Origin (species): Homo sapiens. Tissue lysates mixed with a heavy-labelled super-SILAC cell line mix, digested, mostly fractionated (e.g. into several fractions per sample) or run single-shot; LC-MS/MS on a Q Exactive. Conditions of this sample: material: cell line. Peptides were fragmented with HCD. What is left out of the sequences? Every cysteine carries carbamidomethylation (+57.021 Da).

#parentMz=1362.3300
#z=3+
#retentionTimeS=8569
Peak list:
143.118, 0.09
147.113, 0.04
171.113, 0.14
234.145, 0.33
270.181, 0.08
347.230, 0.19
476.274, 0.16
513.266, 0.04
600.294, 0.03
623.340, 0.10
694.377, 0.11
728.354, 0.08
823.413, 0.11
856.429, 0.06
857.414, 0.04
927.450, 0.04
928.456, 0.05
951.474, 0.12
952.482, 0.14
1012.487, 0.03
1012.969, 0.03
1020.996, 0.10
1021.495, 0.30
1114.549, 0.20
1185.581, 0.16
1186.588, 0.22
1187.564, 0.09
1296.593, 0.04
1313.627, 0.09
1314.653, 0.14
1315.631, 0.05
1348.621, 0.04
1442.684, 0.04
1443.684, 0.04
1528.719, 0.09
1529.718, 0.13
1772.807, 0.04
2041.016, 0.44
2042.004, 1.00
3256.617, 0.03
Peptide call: KGDYYRYLAEVAAGDDKKGIVDQSQ(deam)QAYQEAFEISK
Chance of being right: 0.70
Alternative assignments: KGDYYRYLAEVAAGDDKKGIVDQ(deam)SQQAYQEAFEISK, probability 0.10; KGDYYRYLAEVAAGDDKKGIVDQSQQ(deam)AYQEAFEISK, probability 0.05
Labelled peaks, assuming the first:
ion	m/z
int. VA-CO	143.118
y1	147.113
int. VA	171.113
y2	234.145
int. GIV	270.181
y3	347.230
y4	476.274
y5	623.340
y6	694.377
y7	823.413
y8	951.474
y8 13C	952.482
y18-H2O^2	1012.487
y18-NH3^2	1012.969
y18^2	1021.495
y9	1114.549
y10	1185.581
y10 13C	1186.588
y11-NH3	1296.593
y11	1313.627
y12	1442.684
y12 13C	1443.684
y13	1529.718
y15	1772.807
y18	2042.004